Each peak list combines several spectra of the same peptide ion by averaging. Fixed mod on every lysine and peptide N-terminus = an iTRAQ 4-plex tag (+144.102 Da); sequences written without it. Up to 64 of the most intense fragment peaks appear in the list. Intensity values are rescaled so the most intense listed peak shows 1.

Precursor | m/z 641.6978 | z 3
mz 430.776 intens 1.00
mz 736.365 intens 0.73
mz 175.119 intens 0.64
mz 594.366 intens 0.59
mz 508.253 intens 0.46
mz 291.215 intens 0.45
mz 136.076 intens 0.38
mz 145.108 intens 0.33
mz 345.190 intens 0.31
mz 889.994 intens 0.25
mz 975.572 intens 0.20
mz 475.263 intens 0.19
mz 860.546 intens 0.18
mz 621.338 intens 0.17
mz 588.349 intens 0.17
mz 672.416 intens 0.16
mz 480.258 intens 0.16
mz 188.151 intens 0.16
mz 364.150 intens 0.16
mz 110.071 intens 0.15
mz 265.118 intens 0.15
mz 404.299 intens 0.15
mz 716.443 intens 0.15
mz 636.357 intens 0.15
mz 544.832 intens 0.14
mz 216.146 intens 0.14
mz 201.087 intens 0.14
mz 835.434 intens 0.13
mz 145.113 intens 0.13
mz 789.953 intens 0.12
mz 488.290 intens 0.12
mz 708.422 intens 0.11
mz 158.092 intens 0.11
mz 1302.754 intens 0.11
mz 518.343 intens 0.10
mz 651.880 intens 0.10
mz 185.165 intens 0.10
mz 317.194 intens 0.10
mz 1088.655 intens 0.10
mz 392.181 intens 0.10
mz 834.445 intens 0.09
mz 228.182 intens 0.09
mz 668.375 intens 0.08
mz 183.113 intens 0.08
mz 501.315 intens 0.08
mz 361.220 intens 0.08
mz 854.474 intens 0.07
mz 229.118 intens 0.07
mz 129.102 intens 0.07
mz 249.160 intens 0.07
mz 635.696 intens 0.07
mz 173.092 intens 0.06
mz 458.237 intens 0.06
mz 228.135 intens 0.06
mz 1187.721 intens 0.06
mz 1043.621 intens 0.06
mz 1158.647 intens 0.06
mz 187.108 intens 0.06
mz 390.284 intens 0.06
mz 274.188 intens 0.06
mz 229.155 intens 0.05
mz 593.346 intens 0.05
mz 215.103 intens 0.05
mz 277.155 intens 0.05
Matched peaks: 175.119 is y1 +R; 274.188 is y2 +V; 361.220 is y3 +S; 475.263 is y4 +N; 588.349 is y5 +I; 860.546 is y6 +K; 430.776 is y6 2+; 975.572 is y7 +D; 488.290 is y7 2+; 1088.655 is y8 +I; 544.832 is y8 2+; 1187.721 is y9 +V; 594.366 is y9 2+; 1302.754 is y10 +D; 651.880 is y10 2+; 708.422 is y11 2+ +L; 789.953 is y12 2+ +Y; 854.474 is y13 2+ +E; 216.146 is b1 +A; 345.190 is b2 +E; 508.253 is b3 +Y; 621.338 is b4 +L; 736.365 is b5 +D; 835.434 is b6 +V; 668.375 is b9 2+ +IDK; 158.092 is y1-NH3; 458.237 is y4-NH3; 188.151 is a1; 317.194 is a2; 480.258 is a3; 593.346 is a4; 635.696 is precursor-H2O 3+; 187.108 is int(SV); 215.103 is int(DV); 228.135 is int(IN); 229.118 is int(LD); 249.160 is int(YL-CO); 277.155 is int(YL); 392.181 is int(YLD); 501.315 is int(IDK); 136.076 is imm Y; 145.108 is cleaved tag
Peptide call: AEYLDVIDKINSVR - very high, 99%
Modified residues: only the fixed ones | Elemental formula: C80[13C]6H143N21[15N]2O26 | Theoretical neutral mass: 1922.0717 Da | Backbone bonds with an ion: 13 of 13

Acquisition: The origin of the sample is Plasmodium falciparum. Peptide fragmentation: HCD.